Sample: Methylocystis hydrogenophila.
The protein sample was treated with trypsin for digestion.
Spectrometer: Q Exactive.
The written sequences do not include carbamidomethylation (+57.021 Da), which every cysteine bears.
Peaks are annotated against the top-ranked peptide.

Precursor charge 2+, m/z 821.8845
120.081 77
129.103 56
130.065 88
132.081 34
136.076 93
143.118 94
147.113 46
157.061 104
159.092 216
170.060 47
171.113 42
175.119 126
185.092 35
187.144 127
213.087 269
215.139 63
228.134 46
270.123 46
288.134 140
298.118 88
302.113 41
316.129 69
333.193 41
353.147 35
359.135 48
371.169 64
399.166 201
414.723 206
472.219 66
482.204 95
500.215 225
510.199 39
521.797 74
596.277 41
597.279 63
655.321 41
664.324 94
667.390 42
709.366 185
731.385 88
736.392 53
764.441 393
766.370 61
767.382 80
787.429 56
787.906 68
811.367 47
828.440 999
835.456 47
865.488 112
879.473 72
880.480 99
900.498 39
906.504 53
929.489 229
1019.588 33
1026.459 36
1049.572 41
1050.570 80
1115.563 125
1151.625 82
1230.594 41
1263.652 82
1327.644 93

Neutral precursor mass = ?
Take the m/z, subtract 1.00728, multiply what remains by 2, and you get 1641.754 Da.

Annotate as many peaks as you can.
828.440 = y(7), 764.441 = y(7)-CH4SO, 929.489 = y(8), 500.215 = int(PDWT), 159.092 = immonium W, 414.723 = y(7)(2+), 399.166 = int(WPD), 288.134 = a(2), 175.119 = y(1), 1115.563 = y(9), 865.488 = y(8)-CH4SO, 664.324 = y(11)(2+), 1327.644 = y(11), 298.118 = b(2)-H2O, 731.385 = y(6), 1263.652 = y(11)-CH4SO, 316.129 = b(2), 667.390 = y(6)-CH4SO, 1230.594 = y(10), 655.321 = y(11)-H2O(2+), 510.199 = b(4)-H2O

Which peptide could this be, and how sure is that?
EWPDWTPPAQM[+15.9949]LR
Confidence: confident, 99%

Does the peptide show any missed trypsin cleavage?
Zero missed sites.

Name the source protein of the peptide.
L,D-transpeptidase (F7D13_10805, A0ABX6EKA7, Methylocystis rosea), residues 124 to 136 (other genes whose proteins hold it: 1).

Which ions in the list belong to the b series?
b2.